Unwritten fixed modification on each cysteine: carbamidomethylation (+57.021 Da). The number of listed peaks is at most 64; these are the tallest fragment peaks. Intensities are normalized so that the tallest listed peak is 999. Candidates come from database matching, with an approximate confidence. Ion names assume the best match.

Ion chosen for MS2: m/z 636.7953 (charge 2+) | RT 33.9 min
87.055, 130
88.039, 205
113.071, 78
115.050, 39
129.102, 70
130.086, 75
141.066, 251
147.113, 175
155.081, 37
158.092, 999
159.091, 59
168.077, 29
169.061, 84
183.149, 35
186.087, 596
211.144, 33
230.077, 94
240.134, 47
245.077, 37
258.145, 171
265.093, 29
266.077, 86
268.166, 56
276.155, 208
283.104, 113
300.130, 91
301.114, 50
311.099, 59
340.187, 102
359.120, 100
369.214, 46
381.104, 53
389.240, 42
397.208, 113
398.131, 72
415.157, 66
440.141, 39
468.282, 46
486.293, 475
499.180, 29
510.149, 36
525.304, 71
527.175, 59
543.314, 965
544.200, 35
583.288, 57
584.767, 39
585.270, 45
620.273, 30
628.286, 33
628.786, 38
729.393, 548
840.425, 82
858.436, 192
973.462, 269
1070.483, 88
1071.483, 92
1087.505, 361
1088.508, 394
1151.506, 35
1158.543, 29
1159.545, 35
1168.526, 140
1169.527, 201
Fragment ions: 147.113 (y1); 276.155 (y2); 389.240 (y3); 486.293 (y4); 543.314 (y5); 729.393 (y6); 858.436 (y7); 973.462 (y8); 1087.505 (y9); 1158.543 (y10); 186.087 (b2); 300.130 (b3); 415.157 (b4); 544.200 (b5); 129.102 (y1-H2O); 130.086 (y1-NH3); 258.145 (y2-H2O); 468.282 (y4-H2O); 525.304 (y5-H2O); 840.425 (y7-H2O); 1070.483 (y9-NH3); 168.077 (b2-H2O); 169.061 (b2-NH3); 283.104 (b3-NH3); 398.131 (b4-NH3); 527.175 (b5-NH3); 87.055 (a1); 158.092 (a2); 628.286 (prec-NH3(2+)); 155.081 (internal-GP); 183.149 (internal-PL-CO); 211.144 (internal-PL); 230.077 (internal-ND); 245.077 (internal-DE); 268.166 (internal-GPL); 301.114 (internal-AND); 340.187 (internal-PLE); 359.120 (internal-NDE); 397.208 (internal-GPLE); 88.039 (Imm-D); 159.091 (Imm-W); 628.786 (prec-NH3(2+)+i); 1071.483 (y9-NH3+i); 1088.508 (y9+i); 1159.545 (y10+i)
Peptide candidates:
* NANDEWGPLEK (firm)
Modifications: none
Error: -1.7 ppm
Bond coverage: 10 of 10
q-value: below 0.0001
Measured neutral mass: 1271.576 Da

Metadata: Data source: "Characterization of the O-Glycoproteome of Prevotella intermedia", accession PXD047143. Sample source (organism): Prevotella intermedia ATCC 25611 = DSM 20706. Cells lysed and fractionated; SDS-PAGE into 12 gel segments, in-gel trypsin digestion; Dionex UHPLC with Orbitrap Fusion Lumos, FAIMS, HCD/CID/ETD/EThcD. Sample details: strain: ATCC 25611. The peptides come from proteins digested with trypsin. Instrument for these spectra: Orbitrap Fusion Lumos.